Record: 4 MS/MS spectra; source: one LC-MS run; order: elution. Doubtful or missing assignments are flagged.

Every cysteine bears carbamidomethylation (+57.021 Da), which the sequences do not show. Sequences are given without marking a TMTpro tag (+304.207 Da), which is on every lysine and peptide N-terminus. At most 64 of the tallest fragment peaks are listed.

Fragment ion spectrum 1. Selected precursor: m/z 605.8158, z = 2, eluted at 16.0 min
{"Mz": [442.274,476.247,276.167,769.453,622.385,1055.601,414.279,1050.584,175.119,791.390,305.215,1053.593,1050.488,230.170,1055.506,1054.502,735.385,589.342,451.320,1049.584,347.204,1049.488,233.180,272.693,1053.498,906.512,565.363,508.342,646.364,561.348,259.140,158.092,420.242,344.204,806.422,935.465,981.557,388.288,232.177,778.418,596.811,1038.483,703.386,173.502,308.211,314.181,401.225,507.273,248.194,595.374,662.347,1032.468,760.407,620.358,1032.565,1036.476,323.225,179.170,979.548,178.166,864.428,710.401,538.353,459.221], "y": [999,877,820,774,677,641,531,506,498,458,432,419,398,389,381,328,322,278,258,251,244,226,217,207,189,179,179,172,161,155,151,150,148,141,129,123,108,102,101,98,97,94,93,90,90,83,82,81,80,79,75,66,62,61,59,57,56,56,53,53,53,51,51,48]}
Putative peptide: DESLDATR
ID confidence: less likely, 35%
Other possibilities: EDSLDATR (less likely, 25%)
The order of two neighbouring residues is in doubt.
Assigned peaks (top candidate): y1-NH3 158.092, y1 175.119, y2-NH3 259.140, y2 276.167, intact tag 305.215, y3 347.204, b1 420.242, precursor-H2O^2 596.811, y6 662.347, y7 791.390, b5 864.428, b6 935.465

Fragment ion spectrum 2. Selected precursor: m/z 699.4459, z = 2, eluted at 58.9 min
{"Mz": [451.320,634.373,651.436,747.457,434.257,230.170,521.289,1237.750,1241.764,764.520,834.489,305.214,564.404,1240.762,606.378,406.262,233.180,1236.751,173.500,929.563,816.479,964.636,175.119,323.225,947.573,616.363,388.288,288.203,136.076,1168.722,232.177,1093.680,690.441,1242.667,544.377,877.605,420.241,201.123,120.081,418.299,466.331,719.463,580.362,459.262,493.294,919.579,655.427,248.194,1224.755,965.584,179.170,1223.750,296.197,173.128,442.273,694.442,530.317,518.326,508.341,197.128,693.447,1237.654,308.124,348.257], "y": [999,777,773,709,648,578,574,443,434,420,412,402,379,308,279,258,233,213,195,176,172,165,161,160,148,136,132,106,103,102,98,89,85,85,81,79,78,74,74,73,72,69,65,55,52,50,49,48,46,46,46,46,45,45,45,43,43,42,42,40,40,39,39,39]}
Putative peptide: ESIISLK
ID confidence: highly likely, 90%
Other possibilities: none
Intensity explained: 63%
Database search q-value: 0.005
Residues whose order the peaks leave open: none
Assigned peaks: internal-SI-CO 173.128, internal-SI 201.123, intact tag 305.214, a1 406.262, b1 434.257, y1 451.320, a2 493.294, b2 521.289, y2 564.404, a3 606.378, b3-H2O 616.363, b3 634.373, y3 651.436, precursor-H2O^2 690.441, a4 719.463, b4 747.457, y4 764.520, b5-H2O 816.479, b5 834.489, y5 877.605, a6 919.579, b6-H2O 929.563, b6 947.573, y6 964.636

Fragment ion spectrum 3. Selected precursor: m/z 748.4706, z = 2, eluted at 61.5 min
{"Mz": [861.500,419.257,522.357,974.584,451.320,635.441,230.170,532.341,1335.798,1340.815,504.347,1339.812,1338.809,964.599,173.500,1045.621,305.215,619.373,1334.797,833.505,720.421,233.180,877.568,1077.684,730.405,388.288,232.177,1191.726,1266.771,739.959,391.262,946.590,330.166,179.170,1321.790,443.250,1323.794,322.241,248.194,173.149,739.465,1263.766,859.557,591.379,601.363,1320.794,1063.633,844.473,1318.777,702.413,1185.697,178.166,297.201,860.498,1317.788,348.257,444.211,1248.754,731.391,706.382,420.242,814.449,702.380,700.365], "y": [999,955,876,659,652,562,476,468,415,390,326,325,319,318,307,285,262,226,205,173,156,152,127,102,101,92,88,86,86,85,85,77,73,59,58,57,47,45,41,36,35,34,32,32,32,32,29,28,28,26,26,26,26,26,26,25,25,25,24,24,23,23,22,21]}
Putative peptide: NISEIIAK
ID confidence: more likely than not, 80%
Other possibilities: none
Assigned peaks: intact tag 305.215, internal-ISE 330.166, a1 391.262, b1 419.257, internal-ISEI 443.250, y1 451.320, a2 504.347, y2 522.357, b2 532.341, a3 591.379, b3-H2O 601.363, b3 619.373, y3 635.441, b4-H2O 730.405, b4-NH3 731.391, precursor-H2O^2 739.465, precursor-NH3^2 739.959, a5 833.505, b5-NH3 844.473, y5-H2O 859.557, b5 861.500, y5 877.568, y6-H2O 946.590, y6 964.599, b6 974.584, b7 1045.621, y7 1077.684

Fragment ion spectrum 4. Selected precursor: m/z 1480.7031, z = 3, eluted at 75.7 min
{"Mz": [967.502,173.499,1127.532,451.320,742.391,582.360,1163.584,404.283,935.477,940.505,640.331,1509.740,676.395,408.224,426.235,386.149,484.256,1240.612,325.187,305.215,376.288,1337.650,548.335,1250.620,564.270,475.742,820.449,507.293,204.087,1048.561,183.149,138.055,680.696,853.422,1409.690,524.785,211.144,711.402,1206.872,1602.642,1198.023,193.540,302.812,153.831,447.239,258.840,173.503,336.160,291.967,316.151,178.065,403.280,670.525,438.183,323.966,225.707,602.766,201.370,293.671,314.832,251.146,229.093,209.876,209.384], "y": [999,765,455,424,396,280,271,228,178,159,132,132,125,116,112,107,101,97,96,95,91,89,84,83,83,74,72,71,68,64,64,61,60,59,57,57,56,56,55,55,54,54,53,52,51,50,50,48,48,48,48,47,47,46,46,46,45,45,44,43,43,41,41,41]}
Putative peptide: VGSQGSDLDSSATPINTVDVNNESSSEGFICPQCMK picked at isotope +1
ID confidence: highly likely, 90%
Other possibilities: none
Intensity explained: 66%
Residues whose order the peaks leave open: G2-S3, G5-S6, A12-T13, P14-F29, P32-Q33
Assigned peaks: internal-PI-CO 183.149, internal-PI 211.144, internal-NN 229.093, intact tag 305.215, internal-SDL 316.151, internal-PIN 325.187, a1 376.288, internal-CPQ 386.149, b1 404.283, internal-TPIN 426.235, y1 451.320, y5-NH3^2 475.742, y5^2 484.256, b3 548.335, y6^2 564.270, y2 582.360, internal-PINTVD 640.331, b4 676.395, y3 742.391, b6 820.449, y4-NH3 853.422, b7 935.477, y5 967.502, b8 1048.561, y6 1127.532, b9 1163.584, y7 1240.612, b10 1250.620, b11 1337.650, b13 1509.740

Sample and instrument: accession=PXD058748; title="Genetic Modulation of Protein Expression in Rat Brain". Origin (species): Rattus norvegicus. Sample details: material: whole brain. Proteins were proteolysed with trypsin. Spectra from Orbitrap Fusion, fragmentation method HCD.